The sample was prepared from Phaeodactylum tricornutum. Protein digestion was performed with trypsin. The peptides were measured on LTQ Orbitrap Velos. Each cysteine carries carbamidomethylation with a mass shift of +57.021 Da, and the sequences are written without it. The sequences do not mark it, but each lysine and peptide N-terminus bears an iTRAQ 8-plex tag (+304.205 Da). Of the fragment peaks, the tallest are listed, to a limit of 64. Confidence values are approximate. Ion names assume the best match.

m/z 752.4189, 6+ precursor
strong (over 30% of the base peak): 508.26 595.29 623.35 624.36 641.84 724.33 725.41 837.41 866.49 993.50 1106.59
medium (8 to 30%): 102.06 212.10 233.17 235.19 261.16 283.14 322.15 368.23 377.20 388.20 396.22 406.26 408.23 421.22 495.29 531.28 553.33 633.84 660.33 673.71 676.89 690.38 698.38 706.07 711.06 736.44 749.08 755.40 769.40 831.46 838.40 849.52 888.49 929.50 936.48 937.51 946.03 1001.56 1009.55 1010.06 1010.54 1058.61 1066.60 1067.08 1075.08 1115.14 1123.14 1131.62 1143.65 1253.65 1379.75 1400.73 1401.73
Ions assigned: 322.15 = y2 +M[+15.9949]R | 421.22 = y3 +V | 508.26 = y4 +S | 595.29 = y5 +S | 724.33 = y6 +E | 837.41 = y7 +L | 936.48 = y8 +V | 993.50 = y9 +G | 1106.59 = y10 +I | 1253.65 = y11 +F | 1400.73 = y12 +F | 406.26 = b1 +T | 553.33 = b2 +F | 624.36 = b3 +A | 866.49 = b5 +EI | 1010.06 = b13^2 | 531.28 = y5-64 | 660.33 = y6-64 | 929.50 = y9-64 | 233.17 = int LF-28 | 261.16 = int LF | 283.14 = int PAGG | 396.22 = int PAGGL | 408.23 = int LFF | 495.29 = int PAGGLV | 102.06 = immonium E | 1401.73 = y12 isotope
Leading candidate: TFAEIP[+15.9949]NGFAAFKEIPAGGLVQLLFFIGVLESSVM[+15.9949]R
Confidence: very weak
Next best: TFAEIPNGFAAFKEIP[+15.9949]AGGLVQLLFFIGVLESSVM[+15.9949]R (very weak)